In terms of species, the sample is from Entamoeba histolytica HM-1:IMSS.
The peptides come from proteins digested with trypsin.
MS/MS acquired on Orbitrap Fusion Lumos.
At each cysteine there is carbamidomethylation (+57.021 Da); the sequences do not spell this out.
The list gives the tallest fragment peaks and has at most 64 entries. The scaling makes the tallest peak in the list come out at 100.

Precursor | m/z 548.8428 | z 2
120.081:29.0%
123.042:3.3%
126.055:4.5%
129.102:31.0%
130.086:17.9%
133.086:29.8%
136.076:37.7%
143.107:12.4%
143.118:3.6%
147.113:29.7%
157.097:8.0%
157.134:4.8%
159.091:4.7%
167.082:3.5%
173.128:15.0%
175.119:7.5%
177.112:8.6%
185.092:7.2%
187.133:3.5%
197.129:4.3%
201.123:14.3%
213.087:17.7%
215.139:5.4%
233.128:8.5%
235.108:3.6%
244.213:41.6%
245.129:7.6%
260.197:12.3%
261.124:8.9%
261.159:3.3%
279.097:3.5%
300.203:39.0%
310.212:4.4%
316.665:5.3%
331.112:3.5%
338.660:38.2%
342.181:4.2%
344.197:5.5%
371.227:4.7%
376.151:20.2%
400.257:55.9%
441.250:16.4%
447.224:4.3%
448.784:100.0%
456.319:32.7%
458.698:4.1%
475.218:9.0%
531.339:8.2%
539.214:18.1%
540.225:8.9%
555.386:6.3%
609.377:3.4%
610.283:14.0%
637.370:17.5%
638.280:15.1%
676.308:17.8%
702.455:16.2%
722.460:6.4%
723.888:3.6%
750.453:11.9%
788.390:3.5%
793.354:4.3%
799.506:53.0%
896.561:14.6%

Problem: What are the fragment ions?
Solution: y1 +K (147.113), y2 +L (260.197), y4 +PV (456.319), y5 +V (555.386), y6 +F (702.455), y7 +P (799.506), y7 2+ (400.257), y8 +P (896.561), y8 2+ (448.784), b2 +LS (201.123), y1-H2O (129.102), y1-NH3 (130.086), a2 (173.128), int SP-CO (157.097), int SP-H2O (167.082), int SP (185.092), int VP (197.129), int PF (245.129), int PVL (310.212), int PPF (342.181), int PFV (344.197), int PPFV (441.250), int PPFVPV (637.370), imm. F (120.081)

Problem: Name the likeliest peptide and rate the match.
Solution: LSPPFVPVLK (99%)

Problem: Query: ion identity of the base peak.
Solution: m/z 448.784 is labelled y8 2+, which refers to the last 8 residues (PPFVPVLK), charge 2+.

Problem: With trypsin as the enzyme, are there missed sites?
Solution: No missed sites.

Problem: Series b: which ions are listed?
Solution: b2.

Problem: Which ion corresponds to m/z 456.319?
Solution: That's y4 at m/z 456.319, in other words the last 4 residues (PVLK), charge 1+.